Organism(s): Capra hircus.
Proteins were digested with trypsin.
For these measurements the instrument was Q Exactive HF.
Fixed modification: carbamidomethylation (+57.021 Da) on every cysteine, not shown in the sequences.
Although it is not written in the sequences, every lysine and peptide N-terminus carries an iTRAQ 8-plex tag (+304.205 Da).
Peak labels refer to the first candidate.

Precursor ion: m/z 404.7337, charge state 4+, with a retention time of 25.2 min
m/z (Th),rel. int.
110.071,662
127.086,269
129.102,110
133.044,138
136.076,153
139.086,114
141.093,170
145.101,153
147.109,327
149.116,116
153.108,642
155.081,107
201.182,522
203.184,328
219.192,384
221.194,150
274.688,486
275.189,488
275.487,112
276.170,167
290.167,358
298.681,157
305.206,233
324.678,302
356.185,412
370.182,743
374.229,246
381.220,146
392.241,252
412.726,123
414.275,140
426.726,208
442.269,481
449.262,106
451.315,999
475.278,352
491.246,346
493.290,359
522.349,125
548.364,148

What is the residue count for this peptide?
Peptide length = 8 residues.

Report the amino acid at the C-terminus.
Lysine (K)

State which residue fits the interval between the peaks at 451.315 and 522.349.
The separation is 71.034, consistent with alanine (A) at residue mass 71.037.

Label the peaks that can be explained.
y1 451.315; y2 522.349; b1 442.269; b2(2+) 290.167; b3(2+) 370.182; b4(2+) 426.726; b5(2+) 491.246; y4-NH3(2+) 374.229; a1 414.275; immonium H 110.071; immonium C(cam) 133.044

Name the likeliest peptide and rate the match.
1) HHCLELAK [almost certain]

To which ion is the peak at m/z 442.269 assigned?
m/z 442.269 is assigned as b1, that is, the first residue (H), charge 1+.

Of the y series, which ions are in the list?
y1 and y2.

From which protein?
Nuclear pore complex protein (NUP107, A0A452G9U2), residues 619 to 626; number of other genes with the same peptide: 1.